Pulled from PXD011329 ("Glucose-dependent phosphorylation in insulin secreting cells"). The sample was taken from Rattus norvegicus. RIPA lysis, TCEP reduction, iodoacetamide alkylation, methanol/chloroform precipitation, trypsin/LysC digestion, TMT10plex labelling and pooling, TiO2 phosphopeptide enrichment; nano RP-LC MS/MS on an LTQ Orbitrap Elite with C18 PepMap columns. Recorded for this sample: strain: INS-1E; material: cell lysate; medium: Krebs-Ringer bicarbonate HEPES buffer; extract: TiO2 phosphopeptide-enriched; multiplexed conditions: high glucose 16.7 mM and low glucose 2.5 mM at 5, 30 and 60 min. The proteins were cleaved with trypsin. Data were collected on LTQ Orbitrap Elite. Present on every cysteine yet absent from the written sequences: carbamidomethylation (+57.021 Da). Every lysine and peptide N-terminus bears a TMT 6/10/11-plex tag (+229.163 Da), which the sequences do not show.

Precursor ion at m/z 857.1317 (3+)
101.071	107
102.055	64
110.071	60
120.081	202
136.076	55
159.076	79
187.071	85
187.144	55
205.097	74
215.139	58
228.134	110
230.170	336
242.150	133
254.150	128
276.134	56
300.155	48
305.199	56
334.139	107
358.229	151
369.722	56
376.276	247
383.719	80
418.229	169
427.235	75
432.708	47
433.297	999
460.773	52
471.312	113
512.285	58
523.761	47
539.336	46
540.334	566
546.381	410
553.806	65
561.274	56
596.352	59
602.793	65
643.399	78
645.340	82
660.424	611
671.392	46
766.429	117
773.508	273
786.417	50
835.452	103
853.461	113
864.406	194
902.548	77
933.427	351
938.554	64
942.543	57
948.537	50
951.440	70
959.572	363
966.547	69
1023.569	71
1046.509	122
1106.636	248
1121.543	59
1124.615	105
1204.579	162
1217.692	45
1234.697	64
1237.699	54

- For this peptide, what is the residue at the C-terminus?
  K (lysine).

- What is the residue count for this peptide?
  Number of residues: 19.

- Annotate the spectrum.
  376.28 [y1 +K], 433.30 [y2 +G], 546.38 [y3 +L], 660.42 [y4 +N], 773.51 [y5 +L], 902.55 [y6 +E], 959.57 [y7 +G], 1106.64 [y8 +F], 1234.70 [y9 +Q], 358.23 [b1 +Q], 471.31 [b2 +L], 864.41 [b5 +S[Phospho]PE], 951.44 [b6 +S], 1121.54 [b8 +LG], 643.40 [y4-NH3], 942.54 [y7-NH3], 540.33 [b3-H3PO4], 766.43 [b5-H3PO4], 853.46 [b6-H3PO4], 933.43 [b6-H2O], 1046.51 [b7-H2O], 1023.57 [b8-H3PO4], 1124.62 [b9-H3PO4], 1204.58 [b9-H2O], 1237.70 [b10-H3PO4], 159.08 [int GT], 187.07 [int GE], 187.14 [int TL-CO], 205.10 [int FG], 215.14 [int TL], 228.13 [int LN], 242.15 [int LQ], 276.13 [int QF], 300.16 [int GEL], 334.14 [int FGE], 101.07 [imm. Q], 102.06 [imm. E], 120.08 [imm. F], 230.17 [tag ion]

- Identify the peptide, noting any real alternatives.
  QLS[Phospho]PESLGTLQFGELNLGK
Posterior probability: 0.99
Lower-ranked matches: none in contention

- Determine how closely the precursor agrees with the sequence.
  The calculated m/z comes out at 857.1275, for an error of +4.9 ppm.

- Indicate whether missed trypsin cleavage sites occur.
  The peptide contains none.